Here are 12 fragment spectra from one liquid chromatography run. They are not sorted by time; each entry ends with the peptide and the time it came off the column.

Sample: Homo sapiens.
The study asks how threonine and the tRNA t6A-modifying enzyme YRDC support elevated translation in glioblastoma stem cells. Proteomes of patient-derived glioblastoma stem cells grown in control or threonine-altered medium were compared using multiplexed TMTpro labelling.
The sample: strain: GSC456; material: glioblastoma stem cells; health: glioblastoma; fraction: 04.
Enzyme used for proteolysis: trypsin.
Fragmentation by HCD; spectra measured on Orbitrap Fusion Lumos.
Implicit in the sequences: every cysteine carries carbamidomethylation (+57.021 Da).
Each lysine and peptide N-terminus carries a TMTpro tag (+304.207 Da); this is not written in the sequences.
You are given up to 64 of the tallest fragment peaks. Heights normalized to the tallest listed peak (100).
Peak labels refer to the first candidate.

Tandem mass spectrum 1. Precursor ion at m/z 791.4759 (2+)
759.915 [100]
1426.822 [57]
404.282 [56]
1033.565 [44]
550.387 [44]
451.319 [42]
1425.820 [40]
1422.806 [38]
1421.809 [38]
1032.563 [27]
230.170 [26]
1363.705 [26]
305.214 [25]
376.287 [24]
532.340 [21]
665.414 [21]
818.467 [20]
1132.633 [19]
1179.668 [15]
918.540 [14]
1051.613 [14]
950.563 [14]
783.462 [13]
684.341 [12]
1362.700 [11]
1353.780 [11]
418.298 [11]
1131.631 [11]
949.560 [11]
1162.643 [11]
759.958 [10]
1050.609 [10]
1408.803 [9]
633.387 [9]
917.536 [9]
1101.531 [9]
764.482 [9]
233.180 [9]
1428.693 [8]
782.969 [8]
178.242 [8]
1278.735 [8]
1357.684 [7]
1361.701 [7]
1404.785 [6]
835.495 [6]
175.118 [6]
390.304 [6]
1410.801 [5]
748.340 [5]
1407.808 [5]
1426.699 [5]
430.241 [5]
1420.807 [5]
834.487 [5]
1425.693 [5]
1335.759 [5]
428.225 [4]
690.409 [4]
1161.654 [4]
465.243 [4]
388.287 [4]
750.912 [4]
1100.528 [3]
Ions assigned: y1 = 451.319, y2 = 550.387, y3 = 665.414, y4 = 764.482, y6 = 949.560, y7 = 1050.609, b1 = 404.282, b2 = 532.340, b3 = 633.387, b4 = 690.409, b5 = 818.467, b6 = 917.536, b7 = 1032.563, b8 = 1131.631, a1 = 376.287, parent-NH3²⁺ = 782.969, tag ion = 305.214
Candidate peptides: {"VQTGQVDVK": "99%"}
Eluted at 58.2 min

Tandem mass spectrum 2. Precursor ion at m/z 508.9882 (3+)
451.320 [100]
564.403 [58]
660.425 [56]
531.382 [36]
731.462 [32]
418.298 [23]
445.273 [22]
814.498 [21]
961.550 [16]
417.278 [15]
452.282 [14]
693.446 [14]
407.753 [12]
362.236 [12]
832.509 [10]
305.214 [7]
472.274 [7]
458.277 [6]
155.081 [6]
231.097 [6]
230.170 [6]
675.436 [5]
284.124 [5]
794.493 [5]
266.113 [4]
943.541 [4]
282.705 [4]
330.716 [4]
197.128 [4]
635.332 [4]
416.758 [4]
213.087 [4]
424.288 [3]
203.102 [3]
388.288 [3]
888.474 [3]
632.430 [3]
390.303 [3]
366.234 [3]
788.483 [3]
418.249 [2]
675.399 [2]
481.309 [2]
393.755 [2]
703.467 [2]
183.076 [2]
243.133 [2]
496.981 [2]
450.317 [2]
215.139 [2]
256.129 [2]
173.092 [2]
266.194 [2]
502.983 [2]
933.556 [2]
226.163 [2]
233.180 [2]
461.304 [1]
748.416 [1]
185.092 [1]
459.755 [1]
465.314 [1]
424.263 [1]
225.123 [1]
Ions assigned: y1 = 451.320, y1²⁺ = 226.163, y2 = 564.403, y2²⁺ = 282.705, y3 = 693.446, y4 = 794.493, b1 = 418.298, b2 = 531.382, b3 = 660.425, b4 = 731.462, b5 = 832.509, b6 = 961.550, y3-H2O = 675.436, y5-H2O²⁺ = 424.263, b5-H2O = 814.498, b6-H2O = 943.541, a1 = 390.303, a3 = 632.430, a4 = 703.467, a6 = 933.556, parent-H2O³⁺ = 502.983, int. AT-H2O = 155.081, int. AT = 173.092, int. TE-CO = 203.102, int. TE-H2O = 213.087, int. LE-CO = 215.139, int. LE-H2O = 225.123, int. TE = 231.097, int. LE = 243.133, tag ion = 305.214
Candidate peptides: {"LLEATELK": "99%"}
Eluted at 91.8 min

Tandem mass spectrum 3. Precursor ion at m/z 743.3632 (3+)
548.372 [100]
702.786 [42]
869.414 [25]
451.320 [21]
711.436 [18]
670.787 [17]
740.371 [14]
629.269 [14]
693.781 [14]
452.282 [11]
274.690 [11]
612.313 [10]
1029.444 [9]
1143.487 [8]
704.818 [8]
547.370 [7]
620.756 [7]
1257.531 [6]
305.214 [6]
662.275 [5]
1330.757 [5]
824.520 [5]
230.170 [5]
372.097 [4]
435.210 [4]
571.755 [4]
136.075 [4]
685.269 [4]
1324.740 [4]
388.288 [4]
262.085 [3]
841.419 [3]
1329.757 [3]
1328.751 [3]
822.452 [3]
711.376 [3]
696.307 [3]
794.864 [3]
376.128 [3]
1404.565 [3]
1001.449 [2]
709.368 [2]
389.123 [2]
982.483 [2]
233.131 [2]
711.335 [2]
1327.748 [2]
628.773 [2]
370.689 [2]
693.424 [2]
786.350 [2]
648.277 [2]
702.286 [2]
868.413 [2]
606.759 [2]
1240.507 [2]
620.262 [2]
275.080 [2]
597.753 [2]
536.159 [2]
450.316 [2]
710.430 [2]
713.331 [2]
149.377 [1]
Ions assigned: y1 = 451.320, y2 = 548.372, y2²⁺ = 274.690, y3 = 711.436, y4 = 824.520, b1 = 452.282, b2 = 612.313, b3 = 740.371, b4 = 869.414, b5 = 1029.444, b6 = 1143.487, b7 = 1257.531, b8 = 1404.565, y3-H2O = 693.424, b7-NH3 = 1240.507, a4 = 841.419, a5 = 1001.449, int. NM(ox) = 262.085, int. CN = 275.080, int. NNM(ox) = 376.128, int. CNN = 389.123, int. CNNM(ox) = 536.159, immonium Y = 136.075, tag ion = 305.214
Candidate peptides: {"FCQECNNM(ox)LYPK": "99%"}
Eluted at 76.5 min

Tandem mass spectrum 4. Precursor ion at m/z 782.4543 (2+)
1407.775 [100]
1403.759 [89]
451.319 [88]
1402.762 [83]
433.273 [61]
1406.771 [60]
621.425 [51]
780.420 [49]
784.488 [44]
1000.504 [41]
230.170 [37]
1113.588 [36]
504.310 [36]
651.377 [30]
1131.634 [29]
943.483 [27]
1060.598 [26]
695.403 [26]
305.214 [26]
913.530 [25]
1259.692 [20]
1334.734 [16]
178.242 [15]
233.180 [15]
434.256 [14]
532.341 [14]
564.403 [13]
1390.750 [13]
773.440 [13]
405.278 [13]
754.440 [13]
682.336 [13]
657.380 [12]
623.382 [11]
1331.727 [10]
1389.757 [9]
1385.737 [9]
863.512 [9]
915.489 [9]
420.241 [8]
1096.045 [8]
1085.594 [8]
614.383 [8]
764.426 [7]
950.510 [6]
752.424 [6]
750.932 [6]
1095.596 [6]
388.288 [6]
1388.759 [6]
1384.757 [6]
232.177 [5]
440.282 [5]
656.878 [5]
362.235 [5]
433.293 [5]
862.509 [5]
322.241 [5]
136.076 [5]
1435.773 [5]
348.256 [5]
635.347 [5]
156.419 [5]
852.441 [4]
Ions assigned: y1 = 451.319, y2 = 564.403, y3 = 621.425, y4 = 784.488, y5 = 913.530, y6 = 1060.598, y7 = 1131.634, b1 = 433.273, b2 = 504.310, b3 = 651.377, b4 = 780.420, b5 = 943.483, b6 = 1000.504, b7 = 1113.588, a1 = 405.278, a3 = 623.382, a4 = 752.424, a5 = 915.489, a7 = 1085.594, immonium Y = 136.076, tag ion = 305.214
Candidate peptides: {"QAFEYGIK": "99%"}
Eluted at 78.3 min

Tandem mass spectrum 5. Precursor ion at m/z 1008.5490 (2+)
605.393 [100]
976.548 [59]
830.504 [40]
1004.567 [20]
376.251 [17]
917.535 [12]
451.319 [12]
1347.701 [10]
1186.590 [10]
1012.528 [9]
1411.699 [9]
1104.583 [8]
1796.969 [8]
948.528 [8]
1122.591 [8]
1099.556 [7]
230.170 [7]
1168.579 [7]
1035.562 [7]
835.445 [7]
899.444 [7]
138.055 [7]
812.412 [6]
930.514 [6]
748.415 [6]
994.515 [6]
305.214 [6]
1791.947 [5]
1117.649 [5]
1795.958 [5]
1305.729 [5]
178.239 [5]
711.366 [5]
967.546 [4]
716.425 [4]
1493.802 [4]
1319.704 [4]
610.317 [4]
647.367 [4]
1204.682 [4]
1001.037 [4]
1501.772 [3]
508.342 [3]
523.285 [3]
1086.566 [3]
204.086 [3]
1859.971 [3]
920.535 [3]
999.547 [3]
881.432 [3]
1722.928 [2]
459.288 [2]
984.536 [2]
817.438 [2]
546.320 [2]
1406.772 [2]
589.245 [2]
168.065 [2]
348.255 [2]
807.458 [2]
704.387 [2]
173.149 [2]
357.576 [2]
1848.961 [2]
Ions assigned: y1 = 451.319, y2 = 508.342, y3 = 605.393, y5 = 830.504, y6 = 917.535, y7 = 1004.567, y8 = 1117.649, y9 = 1204.682, y10 = 1305.729, y11 = 1406.772, y12 = 1493.802, b1 = 376.251, b2 = 523.285, b3 = 610.317, b4 = 711.366, b5 = 812.412, b6 = 899.444, b7 = 1012.528, b8 = 1099.556, b9 = 1186.590, b11 = 1411.699, y4-NH3 = 716.425, b2-CH4SO = 459.288, b3-CH4SO = 546.320, b4-CH4SO = 647.367, b5-CH4SO = 748.415, b6-CH4SO = 835.445, b6-H2O = 881.432, b7-CH4SO = 948.528, b7-H2O = 994.515, b8-CH4SO = 1035.562, b9-CH4SO = 1122.591, b9-H2O = 1168.579, b11-CH4SO = 1347.701, b13-CH4SO = 1501.772, a1 = 348.255, a7 = 984.536, parent-CH4SO²⁺ = 976.548, parent-H2O²⁺ = 999.547, tag ion = 305.214
Candidate peptides: {"AM(ox)STTSISSPQPGK": "99%"}
Eluted at 52.7 min

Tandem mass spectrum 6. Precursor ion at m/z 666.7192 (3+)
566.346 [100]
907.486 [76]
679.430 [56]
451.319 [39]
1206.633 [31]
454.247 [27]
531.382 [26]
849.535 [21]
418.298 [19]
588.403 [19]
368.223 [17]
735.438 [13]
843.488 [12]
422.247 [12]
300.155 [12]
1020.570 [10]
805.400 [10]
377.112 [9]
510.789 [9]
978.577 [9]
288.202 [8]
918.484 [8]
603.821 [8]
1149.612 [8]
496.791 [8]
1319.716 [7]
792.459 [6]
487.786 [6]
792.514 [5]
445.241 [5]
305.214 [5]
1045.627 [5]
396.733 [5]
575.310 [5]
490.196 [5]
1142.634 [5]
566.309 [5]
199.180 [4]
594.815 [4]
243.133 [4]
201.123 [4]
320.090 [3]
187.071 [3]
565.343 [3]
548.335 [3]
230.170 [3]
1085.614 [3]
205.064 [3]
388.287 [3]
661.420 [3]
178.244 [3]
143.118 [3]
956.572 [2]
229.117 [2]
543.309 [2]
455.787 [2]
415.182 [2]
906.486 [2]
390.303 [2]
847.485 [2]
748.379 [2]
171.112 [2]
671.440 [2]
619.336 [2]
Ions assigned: y1 = 451.319, y2 = 566.346, y3 = 679.430, y4 = 792.514, y5 = 849.535, y6 = 978.577, b1 = 418.298, b2 = 531.382, b3 = 588.403, b4 = 735.438, b5 = 792.459, b6 = 907.486, b7 = 1020.570, b8 = 1149.612, b9 = 1206.633, b10 = 1319.716, y2-H2O = 548.335, y3-H2O = 661.420, b4-CH4SO = 671.440, b6-CH4SO = 843.488, b7-CH4SO = 956.572, b8-CH4SO = 1085.614, b9-CH4SO = 1142.634, a1 = 390.303, int. LG-CO = 143.118, int. LG = 171.112, int. EG = 187.071, int. DI-CO = 201.123, int. GM(ox) = 205.064, int. DI = 229.117, int. IE = 243.133, int. IEG = 300.155, int. M(ox)GD = 320.090, int. GM(ox)GD = 377.112, int. GDIE = 415.182, tag ion = 305.214
Candidate peptides: {"LLGM(ox)GDIEGLIDK": "99%"}
Eluted at 118.0 min

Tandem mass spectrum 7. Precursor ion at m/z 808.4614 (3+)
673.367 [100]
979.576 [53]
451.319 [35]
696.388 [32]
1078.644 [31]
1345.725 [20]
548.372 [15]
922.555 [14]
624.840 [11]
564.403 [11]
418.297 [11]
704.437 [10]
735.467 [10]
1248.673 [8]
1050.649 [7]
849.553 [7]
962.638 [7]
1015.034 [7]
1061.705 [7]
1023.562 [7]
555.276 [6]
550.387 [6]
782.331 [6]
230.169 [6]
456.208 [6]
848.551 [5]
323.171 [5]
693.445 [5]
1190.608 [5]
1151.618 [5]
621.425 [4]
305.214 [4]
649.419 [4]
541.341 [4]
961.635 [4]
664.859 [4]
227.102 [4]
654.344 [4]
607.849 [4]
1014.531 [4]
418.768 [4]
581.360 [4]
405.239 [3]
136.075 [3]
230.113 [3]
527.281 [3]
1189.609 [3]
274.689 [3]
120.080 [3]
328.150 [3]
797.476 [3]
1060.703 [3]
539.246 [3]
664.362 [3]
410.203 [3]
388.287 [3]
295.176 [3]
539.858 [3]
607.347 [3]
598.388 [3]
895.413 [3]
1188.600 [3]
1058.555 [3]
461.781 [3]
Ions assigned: y1 = 451.319, y2 = 564.403, y3 = 693.445, y6 = 1023.562, y8 = 1151.618, y9 = 1248.673, y9²⁺ = 624.840, y10 = 1345.725, y10²⁺ = 673.367, b1 = 418.297, b2 = 581.360, b3 = 696.388, b5 = 922.555, b6 = 979.576, b7 = 1078.644, y10-H2O²⁺ = 664.362, y10-NH3²⁺ = 664.859, a7 = 1050.649, int. PPGA = 323.171, int. PPGAS = 410.203, int. PPGASE = 539.246, immonium Y = 136.075, tag ion = 305.214
Candidate peptides: {"LYDILGVPPGASENELK": "99%"}
Eluted at 121.4 min

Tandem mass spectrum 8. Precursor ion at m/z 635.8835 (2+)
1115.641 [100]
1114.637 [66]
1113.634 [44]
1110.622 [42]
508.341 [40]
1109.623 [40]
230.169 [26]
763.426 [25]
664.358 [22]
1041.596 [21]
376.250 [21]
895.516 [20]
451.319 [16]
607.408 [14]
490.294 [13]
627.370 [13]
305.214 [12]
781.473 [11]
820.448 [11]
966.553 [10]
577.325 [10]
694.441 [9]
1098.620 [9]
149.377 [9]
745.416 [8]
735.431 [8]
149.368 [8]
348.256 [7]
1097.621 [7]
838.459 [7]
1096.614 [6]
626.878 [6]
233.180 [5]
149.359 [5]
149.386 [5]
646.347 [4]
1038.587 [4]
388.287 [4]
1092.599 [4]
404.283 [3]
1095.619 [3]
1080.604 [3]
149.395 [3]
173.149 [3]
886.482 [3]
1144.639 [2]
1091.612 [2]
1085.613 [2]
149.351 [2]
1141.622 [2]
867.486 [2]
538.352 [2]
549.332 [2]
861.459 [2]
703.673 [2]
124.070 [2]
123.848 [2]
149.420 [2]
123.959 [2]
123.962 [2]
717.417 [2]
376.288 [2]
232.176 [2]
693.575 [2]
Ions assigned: y1 = 451.319, y2 = 508.341, y3 = 607.408, y4 = 694.441, y5 = 781.473, y6 = 895.516, b1 = 376.250, b2 = 490.294, b3 = 577.325, b4 = 664.358, b5 = 763.426, b6 = 820.448, b4-H2O = 646.347, b5-H2O = 745.416, a1 = 348.256, a3 = 549.332, a5 = 735.431, parent-H2O²⁺ = 626.878, parent-NH3²⁺ = 627.370, tag ion = 305.214
Candidate peptides: {"ANSSVGK": "99%"}
Eluted at 36.4 min

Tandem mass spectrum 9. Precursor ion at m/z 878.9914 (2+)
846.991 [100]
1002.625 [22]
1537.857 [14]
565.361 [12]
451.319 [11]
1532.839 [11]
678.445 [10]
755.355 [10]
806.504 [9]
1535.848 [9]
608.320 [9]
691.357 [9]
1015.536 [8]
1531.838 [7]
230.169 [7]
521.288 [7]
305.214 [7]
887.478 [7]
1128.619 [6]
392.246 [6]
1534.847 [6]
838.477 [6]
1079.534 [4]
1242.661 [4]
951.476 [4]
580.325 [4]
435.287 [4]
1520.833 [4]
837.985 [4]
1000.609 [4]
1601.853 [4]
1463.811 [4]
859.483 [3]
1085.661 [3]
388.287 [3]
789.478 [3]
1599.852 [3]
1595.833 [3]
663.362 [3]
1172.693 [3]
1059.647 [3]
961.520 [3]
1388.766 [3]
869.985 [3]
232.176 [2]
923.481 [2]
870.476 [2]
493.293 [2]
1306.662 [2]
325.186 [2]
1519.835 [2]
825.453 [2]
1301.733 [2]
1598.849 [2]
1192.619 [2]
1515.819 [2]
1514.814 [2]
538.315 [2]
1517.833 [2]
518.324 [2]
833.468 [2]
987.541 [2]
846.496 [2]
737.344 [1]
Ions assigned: y1 = 451.319, y2 = 565.361, y3 = 678.445, y4 = 806.504, y6 = 1002.625, b1 = 392.246, b2 = 521.288, b3 = 608.320, b4 = 755.355, b6 = 951.476, b7 = 1079.534, b8 = 1192.619, b9 = 1306.662, y4-NH3 = 789.478, y7-CH4SO = 1085.661, y8-CH4SO = 1172.693, y9-CH4SO = 1301.733, b4-CH4SO = 691.357, b4-H2O = 737.344, b6-CH4SO = 887.478, b7-CH4SO = 1015.536, b8-CH4SO = 1128.619, b9-CH4SO = 1242.661, a2 = 493.293, a3 = 580.325, a6 = 923.481, parent-CH4SO²⁺ = 846.991, parent-H2O²⁺ = 869.985, parent-NH3²⁺ = 870.476, int. PVQ = 325.186, tag ion = 305.214
Candidate peptides: {"SESM(ox)PVQLNK": "99%"}
Eluted at 58.7 min

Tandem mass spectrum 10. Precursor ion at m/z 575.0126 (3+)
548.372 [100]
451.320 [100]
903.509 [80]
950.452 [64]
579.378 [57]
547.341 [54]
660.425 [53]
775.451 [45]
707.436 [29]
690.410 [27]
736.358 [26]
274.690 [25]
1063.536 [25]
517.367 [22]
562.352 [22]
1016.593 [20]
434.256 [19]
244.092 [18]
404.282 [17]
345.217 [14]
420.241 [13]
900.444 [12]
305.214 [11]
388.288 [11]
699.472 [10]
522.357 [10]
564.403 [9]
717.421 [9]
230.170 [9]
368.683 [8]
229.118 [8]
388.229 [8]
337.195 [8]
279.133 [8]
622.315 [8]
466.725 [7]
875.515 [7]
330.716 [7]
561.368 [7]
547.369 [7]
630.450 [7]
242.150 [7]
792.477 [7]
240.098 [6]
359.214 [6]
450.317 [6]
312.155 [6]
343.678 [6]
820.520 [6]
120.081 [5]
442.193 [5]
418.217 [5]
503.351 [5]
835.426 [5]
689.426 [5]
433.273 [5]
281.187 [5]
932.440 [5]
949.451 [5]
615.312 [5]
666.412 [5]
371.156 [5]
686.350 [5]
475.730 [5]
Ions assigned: y1 = 451.320, y2 = 579.378, y3 = 707.436, y4 = 820.520, b1 = 434.256, b2 = 547.341, b3 = 660.425, b4 = 775.451, b5 = 903.509, b6 = 1016.593, y2-H2O = 561.368, y2-NH3 = 562.352, y3-H2O = 689.426, y3-NH3 = 690.410, a5 = 875.515, int. LD = 229.118, int. QL = 242.150, int. DQ = 244.092, tag ion = 305.214
Candidate peptides: {"ELLDQLQQK": "99%"}
Eluted at 90.4 min

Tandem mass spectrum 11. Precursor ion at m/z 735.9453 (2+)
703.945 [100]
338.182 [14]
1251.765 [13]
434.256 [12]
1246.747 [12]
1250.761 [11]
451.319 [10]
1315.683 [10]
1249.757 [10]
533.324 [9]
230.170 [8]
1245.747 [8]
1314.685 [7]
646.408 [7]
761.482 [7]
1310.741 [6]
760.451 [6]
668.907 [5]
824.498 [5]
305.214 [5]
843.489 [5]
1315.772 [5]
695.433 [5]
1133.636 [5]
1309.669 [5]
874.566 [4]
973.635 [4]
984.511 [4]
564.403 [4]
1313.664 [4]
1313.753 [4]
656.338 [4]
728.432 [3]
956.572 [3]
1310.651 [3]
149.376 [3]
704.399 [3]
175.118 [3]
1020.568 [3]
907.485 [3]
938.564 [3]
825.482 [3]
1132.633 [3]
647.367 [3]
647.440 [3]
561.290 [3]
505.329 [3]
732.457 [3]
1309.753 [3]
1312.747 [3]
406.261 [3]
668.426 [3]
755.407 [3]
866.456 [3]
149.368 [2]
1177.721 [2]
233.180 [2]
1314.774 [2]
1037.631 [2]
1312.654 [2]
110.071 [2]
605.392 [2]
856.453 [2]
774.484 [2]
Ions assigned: y1 = 451.319, y2 = 564.403, y4 = 825.482, y5 = 938.564, y6 = 1037.631, b1 = 434.256, b2 = 533.324, b3 = 646.408, b4 = 760.451, b5 = 907.485, b6 = 1020.568, y3-CH4SO = 647.440, y4-CH4SO = 761.482, y5-CH4SO = 874.566, y6-CH4SO = 973.635, b5-CH4SO = 843.489, b6-CH4SO = 956.572, a1 = 406.261, a2 = 505.329, a4 = 732.457, parent-CH4SO²⁺ = 703.945, tag ion = 305.214
Candidate peptides: {"EVLNM(ox)LK": "99%"}
Eluted at 76.6 min

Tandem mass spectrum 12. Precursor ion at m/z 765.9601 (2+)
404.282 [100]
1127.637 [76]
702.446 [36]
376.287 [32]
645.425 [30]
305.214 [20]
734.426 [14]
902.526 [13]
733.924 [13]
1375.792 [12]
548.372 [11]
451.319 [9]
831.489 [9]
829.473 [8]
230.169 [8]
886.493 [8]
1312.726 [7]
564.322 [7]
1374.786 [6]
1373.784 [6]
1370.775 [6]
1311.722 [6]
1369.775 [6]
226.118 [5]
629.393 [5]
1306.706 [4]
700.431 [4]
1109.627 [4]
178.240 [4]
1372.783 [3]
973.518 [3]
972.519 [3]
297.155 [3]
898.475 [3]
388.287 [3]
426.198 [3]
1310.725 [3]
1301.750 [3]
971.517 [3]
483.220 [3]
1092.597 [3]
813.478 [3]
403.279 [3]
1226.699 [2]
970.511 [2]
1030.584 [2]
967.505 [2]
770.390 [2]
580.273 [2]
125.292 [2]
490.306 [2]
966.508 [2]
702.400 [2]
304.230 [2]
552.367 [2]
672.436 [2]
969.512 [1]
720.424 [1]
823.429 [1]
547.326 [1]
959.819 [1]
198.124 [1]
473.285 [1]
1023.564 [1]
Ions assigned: y1 = 451.319, y2 = 548.372, y3 = 645.425, y4 = 702.446, y5 = 831.489, y6 = 902.526, y7 = 1030.584, y8 = 1127.637, y8²⁺ = 564.322, b1 = 404.282, b3 = 629.393, b4 = 700.431, b5 = 829.473, b6 = 886.493, y5-H2O = 813.478, y8-H2O = 1109.627, a1 = 376.287, a4 = 672.436, int. PQ-CO = 198.124, int. PQ = 226.118, int. PQA = 297.155, int. PQAE = 426.198, int. PQAEG = 483.220, int. PQAEGP = 580.273, tag ion = 305.214
Candidate peptides: {"VPQAEGPPK": "99%"}
Eluted at 55.8 min